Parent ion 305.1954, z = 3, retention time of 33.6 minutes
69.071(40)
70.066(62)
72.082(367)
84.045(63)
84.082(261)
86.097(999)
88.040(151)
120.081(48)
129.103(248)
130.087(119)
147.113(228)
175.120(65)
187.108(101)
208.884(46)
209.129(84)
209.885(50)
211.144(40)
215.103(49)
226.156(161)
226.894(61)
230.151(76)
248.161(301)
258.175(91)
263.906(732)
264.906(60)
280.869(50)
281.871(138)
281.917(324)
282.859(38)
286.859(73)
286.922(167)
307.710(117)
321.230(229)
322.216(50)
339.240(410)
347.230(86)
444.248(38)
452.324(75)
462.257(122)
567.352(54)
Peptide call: KPILDVTK
Posterior probability: 99%
Modified residues: none
Monoisotopic mass: 912.5644 Da
Precursor error: -0.1 ppm
Bonds covered: 6 of 7
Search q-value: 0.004
Protein match: Leucine zipper transcription factor-like protein 1 (LZTFL1, Q9NQ48)
Position in protein: 128-135
Measured neutral mass: 912.564 Da
Explained peaks: 147.11 (y(1)) | 248.16 (y(2)) | 347.23 (y(3)) | 462.26 (y(4)) | 226.16 (b(2)) | 339.24 (b(3)) | 452.32 (b(4)) | 567.35 (b(5)) | 129.10 (y(1)-H2O) | 130.09 (y(1)-NH3) | 230.15 (y(2)-H2O) | 444.25 (y(4)-H2O) | 209.13 (b(2)-NH3) | 321.23 (b(3)-H2O) | 322.22 (b(3)-NH3) | 187.11 (internal DV-CO) | 211.14 (internal PI) | 215.10 (internal DV) | 70.07 (P immonium) | 72.08 (V immonium) | 84.08 (K-NH3 immonium) | 86.10 (L/I immonium) | 88.04 (D immonium)

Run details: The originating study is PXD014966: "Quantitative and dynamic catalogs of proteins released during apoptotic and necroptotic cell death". Sample origin: Homo sapiens. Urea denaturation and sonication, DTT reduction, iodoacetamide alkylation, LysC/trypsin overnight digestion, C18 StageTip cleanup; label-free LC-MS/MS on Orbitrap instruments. Conditions of this sample: time: 7 h; method: label-free. Enzyme: trypsin. Tandem mass spectra were obtained by HCD.